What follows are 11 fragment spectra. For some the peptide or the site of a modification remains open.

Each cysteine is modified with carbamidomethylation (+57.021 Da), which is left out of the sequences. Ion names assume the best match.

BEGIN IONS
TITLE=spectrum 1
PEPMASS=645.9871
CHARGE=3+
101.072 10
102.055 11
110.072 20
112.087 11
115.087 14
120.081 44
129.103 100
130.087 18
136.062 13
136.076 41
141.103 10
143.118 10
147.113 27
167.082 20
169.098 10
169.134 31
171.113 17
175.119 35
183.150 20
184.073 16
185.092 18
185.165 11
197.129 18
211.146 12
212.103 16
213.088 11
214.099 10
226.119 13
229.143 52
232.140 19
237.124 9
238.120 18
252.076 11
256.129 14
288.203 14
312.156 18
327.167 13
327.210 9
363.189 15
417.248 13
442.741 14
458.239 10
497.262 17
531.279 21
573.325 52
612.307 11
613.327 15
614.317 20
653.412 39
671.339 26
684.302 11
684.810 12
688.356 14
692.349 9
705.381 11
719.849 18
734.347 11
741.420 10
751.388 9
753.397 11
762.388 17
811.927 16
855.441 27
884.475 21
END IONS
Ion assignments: [(175.119, "y1"), (232.140, "y2"), (497.262, "y9(2+)"), (614.317, "y11(2+)"), (671.339, "y12(2+)"), (751.388, "y7-NH3"), (762.388, "y14-H3PO4(2+)"), (811.927, "y15-H3PO4(2+)"), (855.441, "y16-H3PO4(2+)"), (613.327, "prec-H3PO4(3+)"), (101.072, "imm Q"), (102.055, "imm E"), (112.087, "imm R-NH3"), (120.081, "imm F")]
Peptide: KSVS[+79.9663]INSFPQPPRGEGR [95%]
Formula: C80H131N26O28P; Monoisotopic mass: 1934.9364 Da; Error: +1.6 ppm; Bond coverage: 5 of 16; Source protein: Kinesin-like protein KIP2 (NCU02626, Q7SDI4); Protein positions: 92-108; Taxon: Neurospora crassa

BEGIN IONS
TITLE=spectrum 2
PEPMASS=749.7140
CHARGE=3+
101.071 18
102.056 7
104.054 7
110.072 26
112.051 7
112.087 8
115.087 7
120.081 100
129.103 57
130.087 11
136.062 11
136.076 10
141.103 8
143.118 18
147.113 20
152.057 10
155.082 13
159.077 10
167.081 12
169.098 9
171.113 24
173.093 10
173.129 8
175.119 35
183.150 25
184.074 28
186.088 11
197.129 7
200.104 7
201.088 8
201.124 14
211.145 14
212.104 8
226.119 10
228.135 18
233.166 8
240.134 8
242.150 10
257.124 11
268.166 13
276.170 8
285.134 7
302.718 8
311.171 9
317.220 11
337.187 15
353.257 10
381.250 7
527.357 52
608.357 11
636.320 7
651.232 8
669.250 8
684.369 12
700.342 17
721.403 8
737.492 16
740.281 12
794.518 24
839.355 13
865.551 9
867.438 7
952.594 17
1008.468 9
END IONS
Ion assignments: [(147.113, "y1"), (317.220, "y3"), (527.357, "y5"), (737.492, "y7"), (794.518, "y8"), (865.551, "y9"), (952.594, "y10"), (159.077, "b2"), (129.103, "y1-H2O"), (130.087, "y1-NH3"), (101.071, "imm Q"), (102.056, "imm E")]
Peptide: ASSDGEGT[+79.9663]AVVQLSAGPLPLGLK [40%]; or ASS[+79.9663]DGEGTAVVQLSAGPLPLGLK [35%]; or ASSDGEGTAVVQLS[+79.9663]AGPLPLGLK [10%]; or AS[+79.9663]SDGEGTAVVQLSAGPLPLGLK [5%]
The peaks do not settle the modification site.
Source protein: Uncharacterized protein (NCU09499, Q7S1H2); Protein positions: 883-905; Taxon: Neurospora crassa

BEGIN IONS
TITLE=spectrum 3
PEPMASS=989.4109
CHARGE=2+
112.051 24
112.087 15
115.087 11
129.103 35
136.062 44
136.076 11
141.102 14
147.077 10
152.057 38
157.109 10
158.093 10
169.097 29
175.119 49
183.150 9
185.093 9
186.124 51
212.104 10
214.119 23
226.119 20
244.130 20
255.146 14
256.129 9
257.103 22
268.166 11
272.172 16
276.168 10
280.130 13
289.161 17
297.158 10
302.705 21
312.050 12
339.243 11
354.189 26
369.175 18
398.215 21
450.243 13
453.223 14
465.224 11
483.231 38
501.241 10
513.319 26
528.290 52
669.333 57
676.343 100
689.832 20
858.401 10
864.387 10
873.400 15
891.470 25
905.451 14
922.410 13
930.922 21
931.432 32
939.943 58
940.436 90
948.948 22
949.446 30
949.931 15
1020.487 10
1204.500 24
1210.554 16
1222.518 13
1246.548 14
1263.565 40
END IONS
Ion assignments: [(175.119, "y1"), (450.243, "y3"), (676.343, "y5"), (157.109, "y1-H2O"), (158.093, "y1-NH3"), (354.189, "b3-H3PO4"), (873.400, "b8-H3PO4"), (1204.500, "b11-H3PO4"), (940.436, "prec-H3PO4(2+)"), (112.087, "imm R-NH3"), (136.076, "imm Y")]
Peptide: RNT[+79.9663]GGNQYTDDPEFQR [70%]; or RNTGGNQYT[+79.9663]DDPEFQR [20%]
The peaks do not settle the modification site.
Source protein: Syntaxin (NCU06777, Q1K8Z3); Protein positions: 15-30; Taxon: Neurospora crassa

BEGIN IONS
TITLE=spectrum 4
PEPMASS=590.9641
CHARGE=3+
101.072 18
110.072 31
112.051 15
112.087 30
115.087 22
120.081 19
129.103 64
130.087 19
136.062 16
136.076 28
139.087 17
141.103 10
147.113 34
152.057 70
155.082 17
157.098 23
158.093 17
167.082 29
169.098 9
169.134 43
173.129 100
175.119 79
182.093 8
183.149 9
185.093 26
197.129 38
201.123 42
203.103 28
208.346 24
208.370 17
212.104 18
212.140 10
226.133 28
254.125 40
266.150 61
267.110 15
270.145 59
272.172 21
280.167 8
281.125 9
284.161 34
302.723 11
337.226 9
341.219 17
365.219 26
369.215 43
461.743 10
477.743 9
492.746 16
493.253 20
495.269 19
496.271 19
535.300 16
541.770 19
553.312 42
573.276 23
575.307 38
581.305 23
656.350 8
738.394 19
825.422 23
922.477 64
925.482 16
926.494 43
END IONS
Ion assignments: [(147.113, "y1"), (553.312, "y5"), (738.394, "y7"), (825.422, "y8"), (922.477, "y9"), (461.743, "y9(2+)"), (201.123, "b2"), (129.103, "y1-H2O"), (130.087, "y1-NH3"), (535.300, "y5-H2O"), (270.145, "b3-H3PO4"), (369.215, "b4-H3PO4"), (173.129, "a2"), (266.150, "internal PVS-H2O"), (284.161, "internal PVS"), (110.072, "imm H")]
Peptide: TVS[+79.9663]VPVSVPSNAPAHTK [85%]; or TVSVPVS[+79.9663]VPSNAPAHTK [10%]
The peaks do not settle the modification site.
Formula: C74H124N21O27P; Monoisotopic mass: 1769.8713 Da; Error: -0.5 ppm; Bond coverage: 6 of 16; Source protein: Serine/threonine-protein kinase ste20 (stk-4, Q7RZD3); Protein positions: 76-92; Taxon: Neurospora crassa

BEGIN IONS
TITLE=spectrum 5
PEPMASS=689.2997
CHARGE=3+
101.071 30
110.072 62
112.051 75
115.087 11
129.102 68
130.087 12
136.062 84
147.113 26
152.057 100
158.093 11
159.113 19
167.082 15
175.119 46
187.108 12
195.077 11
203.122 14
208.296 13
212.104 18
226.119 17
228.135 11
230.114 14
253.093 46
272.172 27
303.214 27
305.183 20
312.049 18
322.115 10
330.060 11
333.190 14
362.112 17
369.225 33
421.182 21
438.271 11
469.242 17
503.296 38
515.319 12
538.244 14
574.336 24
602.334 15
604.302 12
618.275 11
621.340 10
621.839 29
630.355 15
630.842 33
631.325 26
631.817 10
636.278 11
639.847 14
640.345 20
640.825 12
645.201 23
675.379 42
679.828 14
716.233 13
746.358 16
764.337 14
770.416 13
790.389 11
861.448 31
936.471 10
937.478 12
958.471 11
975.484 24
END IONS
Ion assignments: [(175.119, "y1"), (333.190, "y3"), (503.296, "y5"), (574.336, "y6"), (675.379, "y7"), (861.448, "y9"), (975.484, "y10"), (253.093, "b2"), (158.093, "y1-NH3"), (958.471, "y10-NH3"), (322.115, "b3-H3PO4"), (421.182, "b4-H3PO4"), (645.201, "b6-H2O"), (636.278, "b7-H3PO4"), (716.233, "b7-H2O"), (764.337, "b8-H3PO4"), (212.104, "internal TAG-H2O"), (230.114, "internal TAG"), (101.071, "imm Q"), (110.072, "imm H")]
Peptide: HDS[+79.9663]VGSAQTQNGETAGLSAR [75%]; or HDSVGS[+79.9663]AQTQNGETAGLSAR [20%]
The peaks do not settle the modification site.
Source protein: TATA-binding protein-associated factor mot1 (crf8-1, U9W3M5); Protein positions: 198-217; Taxon: Neurospora crassa

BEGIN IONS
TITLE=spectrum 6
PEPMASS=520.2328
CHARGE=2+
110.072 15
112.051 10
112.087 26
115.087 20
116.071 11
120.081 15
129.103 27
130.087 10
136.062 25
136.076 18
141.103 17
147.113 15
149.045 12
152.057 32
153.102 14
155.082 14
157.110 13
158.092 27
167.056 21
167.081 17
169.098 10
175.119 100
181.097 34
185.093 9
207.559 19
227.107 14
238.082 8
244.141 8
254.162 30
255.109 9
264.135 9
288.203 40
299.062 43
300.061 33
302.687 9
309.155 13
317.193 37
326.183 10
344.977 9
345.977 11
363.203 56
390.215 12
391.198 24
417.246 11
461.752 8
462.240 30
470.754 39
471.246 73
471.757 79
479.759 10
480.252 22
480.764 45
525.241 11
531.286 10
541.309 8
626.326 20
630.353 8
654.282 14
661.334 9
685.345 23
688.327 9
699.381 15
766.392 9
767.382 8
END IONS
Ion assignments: [(175.119, "y1"), (288.203, "y2"), (417.246, "y3"), (254.162, "b2"), (157.110, "y1-H2O"), (158.092, "y1-NH3"), (688.327, "y6-H3PO4"), (525.241, "b5-H3PO4"), (654.282, "b6-H3PO4"), (767.382, "b7-H3PO4"), (471.246, "prec-H3PO4(2+)"), (112.087, "imm R-NH3")]
Peptide: RPS[+79.9663]SDEIR [55%]; or RPSS[+79.9663]DEIR [40%]
The peaks do not settle the modification site.
Source protein: Protein transporter sec72 (NCU07658, Q7SAX4); Protein positions: 594-601; Taxon: Neurospora crassa

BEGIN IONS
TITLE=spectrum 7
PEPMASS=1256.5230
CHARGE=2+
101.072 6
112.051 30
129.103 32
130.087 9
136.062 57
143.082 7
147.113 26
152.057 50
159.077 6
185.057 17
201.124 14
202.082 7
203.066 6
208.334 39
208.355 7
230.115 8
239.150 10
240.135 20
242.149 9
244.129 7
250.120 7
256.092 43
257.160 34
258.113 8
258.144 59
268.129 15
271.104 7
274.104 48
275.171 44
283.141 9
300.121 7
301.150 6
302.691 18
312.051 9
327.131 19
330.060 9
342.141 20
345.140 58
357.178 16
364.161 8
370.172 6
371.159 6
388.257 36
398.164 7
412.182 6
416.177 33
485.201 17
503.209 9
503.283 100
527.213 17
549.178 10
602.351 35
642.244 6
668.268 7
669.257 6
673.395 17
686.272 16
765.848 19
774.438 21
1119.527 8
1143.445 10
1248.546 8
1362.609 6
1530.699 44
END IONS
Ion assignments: [(147.113, "y1"), (275.171, "y2"), (388.257, "y3"), (503.283, "y4"), (602.351, "y5"), (673.395, "y6"), (774.438, "y7"), (1119.527, "y10"), (1248.546, "y11"), (1362.609, "y12"), (1530.699, "y14"), (765.848, "y14(2+)"), (203.066, "b2"), (274.104, "b3"), (345.140, "b4"), (416.177, "b5"), (503.209, "b6"), (129.103, "y1-H2O"), (130.087, "y1-NH3"), (257.160, "y2-H2O"), (258.144, "y2-NH3"), (185.057, "b2-H2O"), (256.092, "b3-H2O"), (327.131, "b4-H2O"), (398.164, "b5-H2O"), (485.201, "b6-H2O"), (686.272, "b8-H3PO4"), (143.082, "internal AA"), (159.077, "internal SA"), (202.082, "internal SN"), (230.115, "internal SAA"), (242.149, "internal IQ"), (283.141, "internal PAN"), (301.150, "internal SAAA"), (357.178, "internal DIQ"), (412.182, "internal PANE"), (527.213, "internal PANED"), (101.072, "imm Q")]
Peptide: DSAAASNS[+79.9663]PTPANEDDDTAVDIQK [90%]; or DSAAASNSPT[+79.9663]PANEDDDTAVDIQK [5%]
The peaks do not settle the modification site.
Formula: C97H155N28O48P; Monoisotopic mass: 2511.0286 Da; Error: +1.1 ppm; Bond coverage: 16 of 23; Source protein: RRM domain-containing protein (NCU02286, Q7S583); Protein positions: 273-296; Taxon: Neurospora crassa

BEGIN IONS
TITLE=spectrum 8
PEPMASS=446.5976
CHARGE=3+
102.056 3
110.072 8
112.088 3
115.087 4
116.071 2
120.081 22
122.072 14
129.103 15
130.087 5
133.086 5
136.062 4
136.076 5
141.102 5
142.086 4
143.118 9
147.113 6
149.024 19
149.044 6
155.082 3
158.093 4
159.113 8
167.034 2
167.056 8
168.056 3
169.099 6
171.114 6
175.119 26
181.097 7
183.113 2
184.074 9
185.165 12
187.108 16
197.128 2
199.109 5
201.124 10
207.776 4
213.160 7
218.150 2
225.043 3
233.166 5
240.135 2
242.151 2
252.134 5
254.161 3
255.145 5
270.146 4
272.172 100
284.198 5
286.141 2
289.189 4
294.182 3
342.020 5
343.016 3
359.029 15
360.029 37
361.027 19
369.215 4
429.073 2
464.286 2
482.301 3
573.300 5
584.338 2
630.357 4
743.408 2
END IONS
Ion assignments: [(175.119, "y1"), (272.172, "y2"), (573.300, "y5"), (743.408, "y7"), (213.160, "b2"), (284.198, "b3"), (482.301, "b5"), (158.093, "y1-NH3"), (254.161, "y2-H2O"), (255.145, "y2-NH3"), (464.286, "b5-H2O"), (185.165, "a2"), (252.134, "internal APT-H2O"), (270.146, "internal APT"), (369.215, "internal VAPT"), (112.088, "imm R-NH3")]
Peptide: LVAPTIGISVDPR [99%]
Formula: C60H104N16O18; Monoisotopic mass: 1336.7715 Da; Error: -0.4 ppm; Bond coverage: 7 of 12; Source protein: 60S ribosomal protein L13 (un-25, Q7S709); Protein positions: 88-100; Taxon: Neurospora crassa

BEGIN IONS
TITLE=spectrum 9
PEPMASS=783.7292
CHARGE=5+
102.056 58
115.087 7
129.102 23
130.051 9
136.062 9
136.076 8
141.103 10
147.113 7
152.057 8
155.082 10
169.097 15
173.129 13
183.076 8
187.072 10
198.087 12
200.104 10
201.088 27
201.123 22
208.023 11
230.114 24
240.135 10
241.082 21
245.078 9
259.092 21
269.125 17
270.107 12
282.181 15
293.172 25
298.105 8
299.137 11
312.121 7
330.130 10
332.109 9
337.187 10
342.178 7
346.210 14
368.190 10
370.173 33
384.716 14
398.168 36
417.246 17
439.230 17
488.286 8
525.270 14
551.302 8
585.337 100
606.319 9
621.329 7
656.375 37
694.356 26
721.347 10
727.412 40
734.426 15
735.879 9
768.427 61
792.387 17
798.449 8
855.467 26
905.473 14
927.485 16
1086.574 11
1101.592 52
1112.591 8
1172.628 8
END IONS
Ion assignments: [(147.113, "y1"), (346.210, "y4"), (417.246, "y5"), (488.286, "y6"), (585.337, "y7"), (293.172, "y7(2+)"), (656.375, "y8"), (727.412, "y9"), (798.449, "y10"), (855.467, "y11"), (201.123, "b2"), (129.102, "y1-H2O"), (282.181, "b3-H2O"), (173.129, "a2"), (200.104, "internal GAA"), (240.135, "internal APA"), (312.121, "internal EEA-H2O"), (330.130, "internal EEA"), (337.187, "internal PAPA"), (439.230, "internal PAAGAA"), (102.056, "imm E")]
Peptide: LSVDET[+79.9663]KPAPAAANGNDS[+79.9663]DAESGDEEAEEGAAAPAAGAAK [25%]; or LSVDET[+79.9663]KPAPAAANGNDSDAES[+79.9663]GDEEAEEGAAAPAAGAAK [20%]; or LSVDETKPAPAAANGNDS[+79.9663]DAES[+79.9663]GDEEAEEGAAAPAAGAAK [20%]; or LS[+79.9663]VDET[+79.9663]KPAPAAANGNDSDAESGDEEAEEGAAAPAAGAAK [15%]; or none of these [20%]
The peaks do not settle the modification site.

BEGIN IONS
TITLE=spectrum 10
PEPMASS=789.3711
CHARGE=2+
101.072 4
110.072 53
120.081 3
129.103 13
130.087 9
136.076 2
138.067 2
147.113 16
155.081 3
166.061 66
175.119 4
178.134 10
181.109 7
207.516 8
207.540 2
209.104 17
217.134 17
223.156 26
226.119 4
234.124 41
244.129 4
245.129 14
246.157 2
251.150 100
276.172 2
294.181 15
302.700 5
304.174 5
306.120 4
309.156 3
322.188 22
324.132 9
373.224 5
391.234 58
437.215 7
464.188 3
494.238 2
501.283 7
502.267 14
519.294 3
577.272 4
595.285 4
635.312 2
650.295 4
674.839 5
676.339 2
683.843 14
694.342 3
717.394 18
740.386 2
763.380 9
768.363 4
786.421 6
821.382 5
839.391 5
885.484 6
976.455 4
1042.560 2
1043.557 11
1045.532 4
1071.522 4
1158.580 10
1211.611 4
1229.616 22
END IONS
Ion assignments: [(147.113, "y1"), (294.181, "y2"), (391.234, "y3"), (519.294, "y4"), (717.394, "y6"), (251.150, "b2"), (322.188, "b3"), (437.215, "b4"), (494.238, "b5"), (595.285, "b6"), (129.103, "y1-H2O"), (130.087, "y1-NH3"), (276.172, "y2-H2O"), (373.224, "y3-H2O"), (501.283, "y4-H2O"), (502.267, "y4-NH3"), (786.421, "y7-H3PO4"), (885.484, "y8-H3PO4"), (1043.557, "y10-H3PO4"), (1158.580, "y11-H3PO4"), (1229.616, "y12-H3PO4"), (683.843, "y13-H3PO4(2+)"), (304.174, "b3-H2O"), (577.272, "b6-H2O"), (676.339, "b7-H2O"), (763.380, "b8-H3PO4"), (223.156, "a2"), (740.386, "prec-H3PO4(2+)"), (181.109, "internal HA-CO"), (209.104, "internal HA"), (217.134, "internal PF-CO"), (226.119, "internal QP"), (245.129, "internal PF"), (324.132, "internal HAD"), (101.072, "imm Q"), (110.072, "imm H"), (120.081, "imm F")]
Peptide: IHADGTVS[+79.9663]PTQPFK [99%]
Formula: C67H105N18O24P; Monoisotopic mass: 1576.7287 Da; Error: -0.7 ppm; Bond coverage: 10 of 13; Source protein: Glycerol-3-phosphate O-acyltransferase (NCU05985, Q7S211); Protein positions: 661-674; Taxon: Neurospora crassa

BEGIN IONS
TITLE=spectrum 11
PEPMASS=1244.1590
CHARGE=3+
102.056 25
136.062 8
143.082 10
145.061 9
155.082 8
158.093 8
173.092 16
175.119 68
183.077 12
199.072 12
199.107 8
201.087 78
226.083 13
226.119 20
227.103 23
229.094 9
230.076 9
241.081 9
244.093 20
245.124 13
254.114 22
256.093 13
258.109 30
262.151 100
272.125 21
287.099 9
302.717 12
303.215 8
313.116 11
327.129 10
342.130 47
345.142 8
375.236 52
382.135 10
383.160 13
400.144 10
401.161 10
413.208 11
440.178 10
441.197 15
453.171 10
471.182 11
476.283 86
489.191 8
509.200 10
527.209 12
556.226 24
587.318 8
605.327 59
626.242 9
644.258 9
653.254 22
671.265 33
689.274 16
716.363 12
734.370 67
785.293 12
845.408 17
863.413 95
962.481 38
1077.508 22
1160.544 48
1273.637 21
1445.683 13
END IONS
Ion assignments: [(175.119, "y1"), (262.151, "y2"), (375.236, "y3"), (476.283, "y4"), (605.327, "y5"), (734.370, "y6"), (863.413, "y7"), (962.481, "y8"), (1077.508, "y9"), (201.087, "b2"), (272.125, "b3"), (689.274, "b8"), (158.093, "y1-NH3"), (245.124, "y2-NH3"), (587.318, "y5-H2O"), (716.363, "y6-H2O"), (845.408, "y7-H2O"), (1160.544, "y10-H3PO4"), (1273.637, "y11-H3PO4"), (1445.683, "y13-H3PO4"), (183.077, "b2-H2O"), (254.114, "b3-H2O"), (383.160, "b4-H2O"), (440.178, "b5-H2O"), (527.209, "b6-H2O"), (671.265, "b8-H2O"), (102.056, "a1"), (173.092, "a2"), (143.082, "internal AA"), (145.061, "internal GS"), (199.107, "internal PE-CO"), (226.083, "internal NE-H2O"), (227.103, "internal PE"), (229.094, "internal NN"), (230.076, "internal DN"), (244.093, "internal NE"), (258.109, "internal AEG"), (287.099, "internal NGD"), (342.130, "internal PED"), (345.142, "internal AEGS"), (441.197, "internal PEDV"), (509.200, "internal IT[+79.9663]DV"), (556.226, "internal PEDVD")]
Peptide: EAAEGSGSPEDVDNDNENENNGDIT[+79.9663]DVEEETLSR [90%]
Formula: C142H221N42O74P; Monoisotopic mass: 3729.4559 Da; Error: -0.2 ppm; Bond coverage: 12 of 33; Source protein: HMG box domain-containing protein (NCU07568, Q7S1Y5); Protein positions: 183-216; Taxon: Neurospora crassa

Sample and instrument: Origin (species): Neurospora crassa. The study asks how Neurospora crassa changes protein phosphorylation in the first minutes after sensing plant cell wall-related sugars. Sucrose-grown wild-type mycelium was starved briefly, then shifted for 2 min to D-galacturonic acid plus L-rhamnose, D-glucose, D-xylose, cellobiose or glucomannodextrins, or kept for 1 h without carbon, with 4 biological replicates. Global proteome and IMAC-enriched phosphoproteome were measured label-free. For digestion, trypsin was used. The peptides were measured on Q Exactive.